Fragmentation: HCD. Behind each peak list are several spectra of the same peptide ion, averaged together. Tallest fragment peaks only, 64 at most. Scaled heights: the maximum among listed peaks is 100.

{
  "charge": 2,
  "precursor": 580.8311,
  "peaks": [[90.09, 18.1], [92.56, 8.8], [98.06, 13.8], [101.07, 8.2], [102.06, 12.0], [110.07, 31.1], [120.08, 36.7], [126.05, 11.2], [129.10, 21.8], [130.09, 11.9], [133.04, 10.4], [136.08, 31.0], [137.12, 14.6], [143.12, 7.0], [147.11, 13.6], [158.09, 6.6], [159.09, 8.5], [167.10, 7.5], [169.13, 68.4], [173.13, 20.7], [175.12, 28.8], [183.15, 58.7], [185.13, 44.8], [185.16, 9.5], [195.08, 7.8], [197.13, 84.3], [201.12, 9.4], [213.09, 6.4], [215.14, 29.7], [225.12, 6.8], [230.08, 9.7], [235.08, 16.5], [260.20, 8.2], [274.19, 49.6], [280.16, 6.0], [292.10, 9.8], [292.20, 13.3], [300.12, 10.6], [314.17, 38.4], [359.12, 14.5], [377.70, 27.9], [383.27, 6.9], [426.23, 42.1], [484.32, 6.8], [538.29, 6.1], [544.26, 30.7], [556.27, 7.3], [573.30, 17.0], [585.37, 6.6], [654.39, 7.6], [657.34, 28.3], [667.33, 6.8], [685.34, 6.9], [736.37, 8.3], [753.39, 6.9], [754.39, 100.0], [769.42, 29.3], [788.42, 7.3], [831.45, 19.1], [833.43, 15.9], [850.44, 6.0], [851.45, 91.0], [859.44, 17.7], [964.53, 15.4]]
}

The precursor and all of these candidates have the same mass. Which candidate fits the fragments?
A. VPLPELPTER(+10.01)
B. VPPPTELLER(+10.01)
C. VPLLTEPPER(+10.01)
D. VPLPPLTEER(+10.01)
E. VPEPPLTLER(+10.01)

Selected: D, VPLPPLTEER(+10.01). Matching b and y ions: 8 for A, 4 for B, 6 for C, 10 for D and 4 for E.

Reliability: confident, 99%
Ion assignments: {"y1": 185.13, "y2": 314.17, "y4": 544.26, "y5": 657.34, "y6": 754.39, "y6(2+)": 377.70, "y7": 851.45, "y7(2+)": 426.23, "y8": 964.53, "b2": 197.13, "b3-H2O": 292.20, "a2": 169.13, "LT internal": 215.14, "PPLTE internal": 538.29, "PPLTEE internal": 667.33, "immonium E": 102.06}